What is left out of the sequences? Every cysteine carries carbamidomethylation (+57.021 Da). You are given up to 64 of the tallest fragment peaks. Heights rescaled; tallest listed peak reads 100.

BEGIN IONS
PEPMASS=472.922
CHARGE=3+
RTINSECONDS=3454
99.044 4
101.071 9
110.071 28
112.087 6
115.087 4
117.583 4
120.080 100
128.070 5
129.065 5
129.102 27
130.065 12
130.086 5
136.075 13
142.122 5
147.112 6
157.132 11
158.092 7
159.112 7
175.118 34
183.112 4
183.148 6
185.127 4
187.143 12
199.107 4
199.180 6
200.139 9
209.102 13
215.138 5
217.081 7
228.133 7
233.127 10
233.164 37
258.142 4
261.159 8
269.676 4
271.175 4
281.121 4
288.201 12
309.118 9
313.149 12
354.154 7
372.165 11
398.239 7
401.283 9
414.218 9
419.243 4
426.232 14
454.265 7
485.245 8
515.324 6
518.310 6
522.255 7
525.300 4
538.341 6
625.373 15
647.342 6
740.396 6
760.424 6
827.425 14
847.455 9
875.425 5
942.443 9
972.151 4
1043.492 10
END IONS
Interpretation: LFLTDSDSHLIR (fairly confident)
Modified residues: none | Chemical formula: C63H101N17O20 | Calculated mass: 1415.7409 Da | Organism: Nitrospira moscoviensis | Measured neutral mass: 1415.744 Da | Stretches of unproven order: L1-F2
Assignments: 110.071: immonium H; 112.087: immonium R-NH3; 120.080: immonium F; 158.092: y1-NH3; 175.118: y1; 187.143: internal-LT-CO; 215.138: internal-LT; 217.081: internal-TD; 233.164: a2; 261.159: b2; 269.676: y4(2+); 271.175: y2-NH3; 288.201: y2; 401.283: y3; 414.218: y7(2+); 522.255: y9(2+); 538.341: y4; 625.373: y5; 740.396: y6; 827.425: y7; 942.443: y8; 1043.492: y9

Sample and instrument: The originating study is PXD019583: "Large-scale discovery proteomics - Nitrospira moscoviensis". Organism of origin: Nitrospira moscoviensis. Enzyme used for proteolysis: trypsin. Instrument used: Q Exactive.